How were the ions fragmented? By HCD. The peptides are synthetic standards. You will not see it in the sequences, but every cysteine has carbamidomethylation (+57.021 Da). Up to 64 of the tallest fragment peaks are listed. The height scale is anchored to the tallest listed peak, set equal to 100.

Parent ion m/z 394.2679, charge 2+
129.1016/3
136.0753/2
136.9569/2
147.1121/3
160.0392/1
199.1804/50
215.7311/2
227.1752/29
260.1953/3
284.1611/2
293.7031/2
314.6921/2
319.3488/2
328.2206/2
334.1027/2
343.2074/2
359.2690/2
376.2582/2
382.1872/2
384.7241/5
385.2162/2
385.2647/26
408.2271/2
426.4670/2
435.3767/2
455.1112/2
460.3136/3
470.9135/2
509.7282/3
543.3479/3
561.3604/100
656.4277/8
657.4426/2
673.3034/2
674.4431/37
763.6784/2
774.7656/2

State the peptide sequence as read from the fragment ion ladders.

Precursor m/z 394.2679, charge 2+, neutral mass 786.521 Da.

Stepping through the y ions from the C-terminus, beginning from water plus a proton (19.018):
y1 147.1121: +128.0943 = K
y2 260.1953: +113.0832 = L/I
y3 359.2690: +99.0737 = V
y4 460.3136: +101.0446 = T
y5 561.3604: +101.0468 = T
y6 674.4431: +113.0827 = L/I
Whole peptide (MH+) minus the last y ion: 113.09 = L/I

The b series is read from the N-terminus and starts from a proton (1.007):
b2 227.1752: +226.1679 = perhaps L/I + L/I
b3 328.2206: +101.0454 = T

The spectrum is assigned to ILTTVLK, calculated mass 786.521 Da. The mass differences alone cannot distinguish L from I.

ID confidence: almost certain
Explained peaks:
129.1016	y1-18
147.1121	y1
199.1804	a2
227.1752	b2
260.1953	y2
328.2206	b3
359.2690	y3
385.2647	p-18^2
460.3136	y4
543.3479	y5-18
561.3604	y5
656.4277	y6-18
674.4431	y6